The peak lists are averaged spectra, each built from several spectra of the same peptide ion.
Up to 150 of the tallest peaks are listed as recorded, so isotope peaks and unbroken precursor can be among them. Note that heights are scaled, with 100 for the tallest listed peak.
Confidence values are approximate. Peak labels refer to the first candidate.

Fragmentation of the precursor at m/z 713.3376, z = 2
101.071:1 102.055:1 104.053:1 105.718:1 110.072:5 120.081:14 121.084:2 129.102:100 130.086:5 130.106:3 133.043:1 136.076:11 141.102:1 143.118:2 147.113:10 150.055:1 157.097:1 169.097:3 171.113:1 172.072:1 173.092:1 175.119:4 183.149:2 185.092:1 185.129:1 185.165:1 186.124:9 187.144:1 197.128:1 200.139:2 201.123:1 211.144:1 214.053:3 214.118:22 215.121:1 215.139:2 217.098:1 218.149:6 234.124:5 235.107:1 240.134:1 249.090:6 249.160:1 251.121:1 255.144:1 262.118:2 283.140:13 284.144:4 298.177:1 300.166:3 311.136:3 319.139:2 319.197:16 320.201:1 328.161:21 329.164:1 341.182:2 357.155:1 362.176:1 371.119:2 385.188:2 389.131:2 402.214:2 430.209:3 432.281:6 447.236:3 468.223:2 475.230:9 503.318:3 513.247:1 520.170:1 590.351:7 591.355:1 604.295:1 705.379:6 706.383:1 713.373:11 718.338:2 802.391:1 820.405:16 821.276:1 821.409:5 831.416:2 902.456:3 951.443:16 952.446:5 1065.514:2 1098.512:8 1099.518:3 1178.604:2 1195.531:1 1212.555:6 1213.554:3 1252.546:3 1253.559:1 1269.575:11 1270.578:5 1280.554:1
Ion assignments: [(147.113, "y(1) +K"), (218.149, "y(2) +A"), (319.197, "y(3) +T"), (432.281, "y(4) +I"), (503.318, "y(5) +A"), (590.351, "y(6) +S"), (705.379, "y(7) +D"), (820.405, "y(8) +D"), (951.443, "y(9) +M"), (1098.512, "y(10) +F"), (1212.555, "y(11) +N"), (1269.575, "y(12) +G"), (157.097, "b(1) +[+57.0215]-V"), (214.118, "b(2) +G"), (328.161, "b(3) +N"), (475.230, "b(4) +F"), (130.086, "y(1)-NH3"), (200.139, "y(2)-H2O"), (201.123, "y(2)-NH3"), (802.391, "y(8)-H2O"), (1195.531, "y(11)-NH3"), (1252.546, "y(12)-NH3"), (311.136, "b(3)-NH3"), (129.102, "a(1)"), (186.124, "a(2)"), (300.166, "a(3)"), (447.236, "a(4)"), (172.072, "int(GN)"), (173.092, "int(TA)"), (185.129, "int(AI)"), (187.144, "int(IT-CO)"), (197.128, "int(IT-H2O)"), (215.139, "int(IT)"), (234.124, "int(NF-CO)"), (262.118, "int(NF)"), (319.139, "int(GNF)"), (389.131, "int(DDSA)"), (104.053, "immonium M"), (120.081, "immonium F"), (121.084, "immonium F isotope"), (130.106, "a(1) isotope"), (215.121, "b(2) isotope"), (320.201, "y(3) isotope"), (329.164, "b(3) isotope"), (591.355, "y(6) isotope"), (706.383, "y(7) isotope"), (821.409, "y(8) isotope"), (952.446, "y(9) isotope"), (1099.518, "y(10) isotope"), (1213.554, "y(11) isotope"), (1253.559, "y(12)-NH3 isotope"), (1270.578, "y(12) isotope")]
Peptide matches: {"[+57.0215]-VGNFMDDSAITAK": "99%"}
Calculated mass: 1424.6606 Da
Cleavages seen: 12 of 12
Organism: Escherichia coli

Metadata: Species of origin: Escherichia coli. Note that fragmentation was by HCD.